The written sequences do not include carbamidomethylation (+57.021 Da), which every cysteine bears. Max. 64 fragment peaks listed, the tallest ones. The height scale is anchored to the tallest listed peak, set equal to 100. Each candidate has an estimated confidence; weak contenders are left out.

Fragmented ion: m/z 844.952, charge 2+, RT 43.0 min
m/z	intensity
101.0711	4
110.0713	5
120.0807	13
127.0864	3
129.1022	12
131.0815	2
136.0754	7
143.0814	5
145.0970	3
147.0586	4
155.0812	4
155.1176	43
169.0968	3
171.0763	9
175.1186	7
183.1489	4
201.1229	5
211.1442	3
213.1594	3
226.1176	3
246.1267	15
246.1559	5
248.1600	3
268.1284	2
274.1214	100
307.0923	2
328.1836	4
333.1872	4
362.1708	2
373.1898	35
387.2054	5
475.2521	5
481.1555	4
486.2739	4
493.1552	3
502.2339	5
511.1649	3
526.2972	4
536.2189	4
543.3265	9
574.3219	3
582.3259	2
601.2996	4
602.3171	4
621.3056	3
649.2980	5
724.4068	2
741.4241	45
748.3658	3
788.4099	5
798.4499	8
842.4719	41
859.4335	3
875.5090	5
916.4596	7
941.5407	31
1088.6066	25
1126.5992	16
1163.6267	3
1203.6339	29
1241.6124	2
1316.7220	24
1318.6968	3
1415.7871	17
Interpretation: (+43.01)-VMVLDFVTPTPLGTR
Confidence: almost certain
Other contenders: none
Modified residues: carbamylation on the N-terminus | Explained intensity: 69% | Protein match: Thioredoxin reductase 1, cytoplasmic (TXNRD1, Q16881) | Species: Homo sapiens | Order not fixed by the main ion series: P9-T10, P11-L12, G13-T14
Fragment annotation: 120.0807 -> Imm-F | 143.0814 -> b1+ | 175.1186 -> y1+ | 183.1489 -> int. PL-CO | 201.1229 -> int. VT | 211.1442 -> int. PL | 213.1594 -> int. VL | 246.1267 -> a2+ | 274.1214 -> b2+ | 328.1836 -> int. VLD | 333.1872 -> y3+ | 362.1708 -> int. DFV | 373.1898 -> b3+ | 475.2521 -> int. VLDF | 486.2739 -> b4+ | 526.2972 -> y5-NH3+ | 543.3265 -> y5+ | 601.2996 -> b5+ | 602.3171 -> y11++ | 741.4241 -> y7+ | 748.3658 -> b6+ | 842.4719 -> y8+ | 941.5407 -> y9+ | 1088.6066 -> y10+ | 1203.6339 -> y11+ | 1316.7220 -> y12+ | 1415.7871 -> y13+

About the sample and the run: Taxon: Homo sapiens. Experimental condition: run type: fraction series; strain: MHCC97H; material: cells; health: hepatocellular carcinoma; method: Q Exactive, data-dependent LC-MS/MS. How were the ions fragmented? By HCD.